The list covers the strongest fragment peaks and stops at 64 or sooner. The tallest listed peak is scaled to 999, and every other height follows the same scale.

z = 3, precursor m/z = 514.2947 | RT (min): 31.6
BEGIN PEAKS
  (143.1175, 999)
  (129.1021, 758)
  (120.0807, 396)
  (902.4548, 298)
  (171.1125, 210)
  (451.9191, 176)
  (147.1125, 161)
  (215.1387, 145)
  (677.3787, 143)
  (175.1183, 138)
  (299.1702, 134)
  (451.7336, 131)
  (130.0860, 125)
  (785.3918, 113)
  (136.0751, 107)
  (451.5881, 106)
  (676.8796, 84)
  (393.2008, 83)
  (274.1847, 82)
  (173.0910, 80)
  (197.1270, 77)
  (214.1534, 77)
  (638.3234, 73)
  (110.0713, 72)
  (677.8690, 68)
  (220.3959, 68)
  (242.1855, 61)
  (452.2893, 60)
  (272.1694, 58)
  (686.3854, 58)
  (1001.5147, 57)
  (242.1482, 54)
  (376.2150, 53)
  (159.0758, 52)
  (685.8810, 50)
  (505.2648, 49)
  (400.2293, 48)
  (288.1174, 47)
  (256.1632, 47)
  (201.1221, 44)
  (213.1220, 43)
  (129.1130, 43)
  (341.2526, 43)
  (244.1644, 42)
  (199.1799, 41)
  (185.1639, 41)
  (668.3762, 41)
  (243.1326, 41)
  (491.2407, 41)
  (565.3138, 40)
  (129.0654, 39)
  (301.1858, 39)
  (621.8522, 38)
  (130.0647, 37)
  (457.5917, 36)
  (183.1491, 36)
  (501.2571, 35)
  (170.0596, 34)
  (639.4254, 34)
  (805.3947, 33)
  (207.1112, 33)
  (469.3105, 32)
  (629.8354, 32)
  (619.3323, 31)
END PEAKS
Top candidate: GIQIKVPGEKDTQK (confidence 99%)
PTMs: none | Molecular formula: C67H117N19O22 | Precursor error: +0.1 ppm | From protein: tRNA (guanine(26)-N(2))-dimethyltransferase (TRMT1, Q9NXH9) | Protein positions: 101-114 | Taxon: Homo sapiens | Observed mass: 1539.862 Da | Order not fixed by the main ion series: G1-I2, G8-E9, T12-Q13
Peak annotations:
BEGIN PEAKS
  (143.1175, 999) a2
  (129.1021, 758) y1-H2O
  (120.0807, 396) ?
  (902.4548, 298) y8
  (171.1125, 210) b2
  (451.9191, 176) ?
  (147.1125, 161) y1
  (215.1387, 145) ?
  (677.3787, 143) y12-NH3++
  (175.1183, 138) ?
  (299.1702, 134) b3
  (451.7336, 131) y8++
  (130.0860, 125) y1-NH3
  (785.3918, 113) ?
  (136.0751, 107) ?
  (451.5881, 106) ?
  (676.8796, 84) y12-H2O++
  (393.2008, 83) ?
  (274.1847, 82) ?
  (173.0910, 80) ?
  (197.1270, 77) VP internal
  (214.1534, 77) IQ-CO internal
  (638.3234, 73) ?
  (110.0713, 72) ?
  (677.8690, 68) ?
  (220.3959, 68) ?
  (242.1855, 61) IK internal
  (452.2893, 60) ?
  (272.1694, 58) ?
  (686.3854, 58) y12++ isotope
  (1001.5147, 57) y9
  (242.1482, 54) IQ internal
  (376.2150, 53) y3
  (159.0758, 52) ?
  (685.8810, 50) y12++
  (505.2648, 49) ?
  (400.2293, 48) ?
  (288.1174, 47) ?
  (256.1632, 47) ?
  (201.1221, 44) ?
  (213.1220, 43) ?
  (129.1130, 43) ?
  (341.2526, 43) IKV internal
  (244.1644, 42) ?
  (199.1799, 41) ?
  (185.1639, 41) ?
  (668.3762, 41) ?
  (243.1326, 41) ?
  (491.2407, 41) y4
  (565.3138, 40) y10++
  (129.0654, 39) ?
  (301.1858, 39) ?
  (621.8522, 38) y11++
  (130.0647, 37) ?
  (457.5917, 36) y12+++
  (183.1491, 36) ?
  (501.2571, 35) y9++
  (170.0596, 34) ?
  (639.4254, 34) b6
  (805.3947, 33) y7
  (207.1112, 33) ?
  (469.3105, 32) QIKV internal
  (629.8354, 32) ?
  (619.3323, 31) y5
END PEAKS

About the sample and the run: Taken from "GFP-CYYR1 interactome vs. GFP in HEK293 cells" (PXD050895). The origin of the sample is Homo sapiens. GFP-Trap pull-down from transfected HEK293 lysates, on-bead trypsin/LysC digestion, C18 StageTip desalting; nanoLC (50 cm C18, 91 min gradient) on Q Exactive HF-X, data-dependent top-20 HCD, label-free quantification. Recorded for this sample: strain: HEK293; material: cell lysate; extract: GFP-Trap affinity pull-down. Proteolysis: trypsin. Fragmentation was carried out by HCD, with Q Exactive HF-X as the instrument.